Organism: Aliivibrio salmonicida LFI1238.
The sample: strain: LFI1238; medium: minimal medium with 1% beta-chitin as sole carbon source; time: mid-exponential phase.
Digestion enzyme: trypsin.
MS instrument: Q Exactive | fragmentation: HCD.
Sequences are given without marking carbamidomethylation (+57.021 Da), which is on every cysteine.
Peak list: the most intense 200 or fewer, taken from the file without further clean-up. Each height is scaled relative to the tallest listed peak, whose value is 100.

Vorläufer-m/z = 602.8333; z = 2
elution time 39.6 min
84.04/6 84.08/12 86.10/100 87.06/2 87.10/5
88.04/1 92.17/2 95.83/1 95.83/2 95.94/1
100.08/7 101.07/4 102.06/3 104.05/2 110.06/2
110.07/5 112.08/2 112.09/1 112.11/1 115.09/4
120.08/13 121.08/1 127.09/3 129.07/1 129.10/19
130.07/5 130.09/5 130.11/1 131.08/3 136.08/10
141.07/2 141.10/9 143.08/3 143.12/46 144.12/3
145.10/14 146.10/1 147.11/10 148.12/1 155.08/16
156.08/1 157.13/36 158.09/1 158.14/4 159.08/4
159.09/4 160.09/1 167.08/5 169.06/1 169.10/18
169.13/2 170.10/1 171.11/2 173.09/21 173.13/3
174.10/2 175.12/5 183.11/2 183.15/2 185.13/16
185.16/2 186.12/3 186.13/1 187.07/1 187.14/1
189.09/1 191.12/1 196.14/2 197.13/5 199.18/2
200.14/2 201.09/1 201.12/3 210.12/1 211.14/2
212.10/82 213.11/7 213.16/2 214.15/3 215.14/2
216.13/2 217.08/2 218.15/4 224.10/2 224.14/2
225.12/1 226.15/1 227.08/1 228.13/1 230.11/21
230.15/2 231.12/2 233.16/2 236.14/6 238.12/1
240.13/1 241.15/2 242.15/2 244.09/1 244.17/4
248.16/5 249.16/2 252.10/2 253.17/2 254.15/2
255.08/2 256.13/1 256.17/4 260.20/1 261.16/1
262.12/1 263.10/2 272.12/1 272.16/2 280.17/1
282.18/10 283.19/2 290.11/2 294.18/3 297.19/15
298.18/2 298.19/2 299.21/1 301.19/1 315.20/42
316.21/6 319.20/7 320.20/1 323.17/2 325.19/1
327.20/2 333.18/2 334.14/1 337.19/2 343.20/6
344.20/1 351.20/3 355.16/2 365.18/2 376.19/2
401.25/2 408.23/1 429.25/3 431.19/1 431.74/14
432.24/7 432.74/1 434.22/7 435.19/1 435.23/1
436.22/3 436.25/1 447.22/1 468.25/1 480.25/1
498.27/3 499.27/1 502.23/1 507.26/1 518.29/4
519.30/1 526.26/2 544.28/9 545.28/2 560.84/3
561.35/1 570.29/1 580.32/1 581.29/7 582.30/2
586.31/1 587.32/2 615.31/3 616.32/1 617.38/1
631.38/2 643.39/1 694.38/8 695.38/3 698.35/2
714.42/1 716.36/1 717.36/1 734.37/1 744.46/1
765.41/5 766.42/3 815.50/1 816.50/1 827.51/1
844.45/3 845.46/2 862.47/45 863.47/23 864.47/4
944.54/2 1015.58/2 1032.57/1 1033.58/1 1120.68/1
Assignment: ATGIPALFDATK
Reliability: very strong
Chemical formula: C55H89N13O17; Monoisotopic mass: 1203.6499 Da; Bonds covered: 10 of 11; Protein: Phosphopentomutase (deoB, B6ENG5)
Peak annotations:
147.11  y1
248.16  y2
319.20  y3
434.22  y4
581.29  y5
694.38  y6
765.41  y7
862.47  y8
431.74  y8 2+
1032.57  y10
173.09  b2
230.11  b3
343.20  b4
129.10  y1-H2O
130.09  y1-NH3
230.15  y2-H2O
301.19  y3-H2O
844.45  y8-H2O
155.08  b2-H2O
212.10  b3-H2O
325.19  b4-H2O
145.10  a2
315.20  a4
131.08  internal TG-CO
141.07  internal TG-H2O
141.10  internal PA-CO
143.12  internal GI-CO
157.13  internal AL-CO
159.08  internal TG
169.10  internal PA
171.11  internal GI
183.15  internal IP-CO
185.13  internal AL
187.07  internal DA
211.14  internal IP
233.16  internal LF-CO
254.15  internal TGI-H2O
261.16  internal LF
263.10  internal FD
272.16  internal TGI
282.18  internal IPA
334.14  internal FDA
376.19  internal LFD
429.25  internal PALF
435.19  internal FDAT
447.22  internal ALFD
544.28  internal PALFD
615.31  internal PALFDA
84.08  imm(K-NH3)
86.10  imm(L/I)
88.04  imm(D)
120.08  imm(F)
87.10  imm(L/I) isotope
121.08  imm(F) isotope
130.11  y1-H2O isotope
144.12  internal GI-CO isotope
146.10  a2 isotope
148.12  y1 isotope
156.08  b2-H2O isotope
158.14  internal AL-CO isotope
170.10  internal PA isotope
174.10  b2 isotope
186.13  internal AL isotope
213.11  b3-H2O isotope
231.12  b3 isotope
283.19  internal IPA isotope
316.21  a4 isotope
320.20  y3 isotope
344.20  b4 isotope
432.24  y8 2+ isotope
432.74  y8 2+ 2nd isotope
435.23  y4 isotope
545.28  internal PALFD isotope
582.30  y5 isotope
616.32  internal PALFDA isotope
695.38  y6 isotope
766.42  y7 isotope
845.46  y8-H2O isotope
863.47  y8 isotope
864.47  y8 2nd isotope
1033.58  y10 isotope